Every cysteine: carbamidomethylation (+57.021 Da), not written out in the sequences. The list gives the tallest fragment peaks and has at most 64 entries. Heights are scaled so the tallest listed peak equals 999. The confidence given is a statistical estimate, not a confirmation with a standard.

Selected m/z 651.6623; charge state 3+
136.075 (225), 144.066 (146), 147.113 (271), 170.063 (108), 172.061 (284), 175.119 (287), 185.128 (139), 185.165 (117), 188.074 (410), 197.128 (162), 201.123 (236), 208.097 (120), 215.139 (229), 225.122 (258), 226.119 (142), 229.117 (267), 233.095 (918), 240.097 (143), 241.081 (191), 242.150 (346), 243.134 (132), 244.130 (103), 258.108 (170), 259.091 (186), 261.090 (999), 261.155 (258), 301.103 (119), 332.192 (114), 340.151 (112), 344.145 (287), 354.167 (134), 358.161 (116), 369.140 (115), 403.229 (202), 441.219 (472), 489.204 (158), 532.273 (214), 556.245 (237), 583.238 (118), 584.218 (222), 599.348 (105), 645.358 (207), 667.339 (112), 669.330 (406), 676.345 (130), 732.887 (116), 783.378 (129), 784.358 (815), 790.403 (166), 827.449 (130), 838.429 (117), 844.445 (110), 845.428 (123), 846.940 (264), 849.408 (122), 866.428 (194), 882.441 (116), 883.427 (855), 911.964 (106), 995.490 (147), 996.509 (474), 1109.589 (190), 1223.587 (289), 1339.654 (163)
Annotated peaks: no ion series assigned
Potential peptides: unknown

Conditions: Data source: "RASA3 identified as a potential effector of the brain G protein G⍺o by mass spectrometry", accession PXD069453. Organism of origin: Mus musculus. Sample conditions: material: whole brain lysate immunoprecipitate; treatment: anti-Gαo IP, GTPγS; dose: 100 µM nucleotide; extract: gel plug in-gel tryptic digest. Protein cleavage by trypsin. Mass spectrometer Q Exactive Plus, fragmentation HCD.